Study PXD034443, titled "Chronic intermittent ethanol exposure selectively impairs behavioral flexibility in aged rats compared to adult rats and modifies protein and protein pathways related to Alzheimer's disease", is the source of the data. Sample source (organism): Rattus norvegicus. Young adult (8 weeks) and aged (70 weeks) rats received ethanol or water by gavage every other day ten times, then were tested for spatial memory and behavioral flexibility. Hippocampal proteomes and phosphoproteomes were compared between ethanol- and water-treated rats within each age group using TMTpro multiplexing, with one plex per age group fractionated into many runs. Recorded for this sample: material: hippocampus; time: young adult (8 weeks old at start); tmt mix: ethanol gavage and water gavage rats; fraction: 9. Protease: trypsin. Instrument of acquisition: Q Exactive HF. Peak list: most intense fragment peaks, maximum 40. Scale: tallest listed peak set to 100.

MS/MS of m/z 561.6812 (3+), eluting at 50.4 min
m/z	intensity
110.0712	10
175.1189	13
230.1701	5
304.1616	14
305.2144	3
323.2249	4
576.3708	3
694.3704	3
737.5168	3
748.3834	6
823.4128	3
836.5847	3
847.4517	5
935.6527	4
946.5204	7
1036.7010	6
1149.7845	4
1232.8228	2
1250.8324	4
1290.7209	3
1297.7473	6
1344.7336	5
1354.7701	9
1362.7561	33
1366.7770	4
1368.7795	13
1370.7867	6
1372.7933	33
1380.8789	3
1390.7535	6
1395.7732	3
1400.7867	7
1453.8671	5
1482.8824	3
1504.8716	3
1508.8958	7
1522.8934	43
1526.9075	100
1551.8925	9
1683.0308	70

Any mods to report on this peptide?
Yep: a TMTpro tag on the N-terminus and a TMTpro tag on K1.

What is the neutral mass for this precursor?
The expression (m/z − 1.00728) × 3 evaluates to 1682.022 Da.

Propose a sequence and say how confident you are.
- (tmtpro)-K(tmtpro)VVTLTEER (0.99)

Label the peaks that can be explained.
| m/z | ion |
|---|---|
| 175.12 | y1 |
| 304.16 | y2 |
| 305.21 | tag ion |
| 737.52 | b1 |
| 748.38 | y6 |
| 836.58 | b2 |
| 847.45 | y7 |
| 935.65 | b3 |
| 946.52 | y8 |
| 1036.70 | b4 |
| 1149.78 | b5 |
| 1232.82 | b6-H2O |
| 1250.83 | b6 |
| 1683.03 | prec |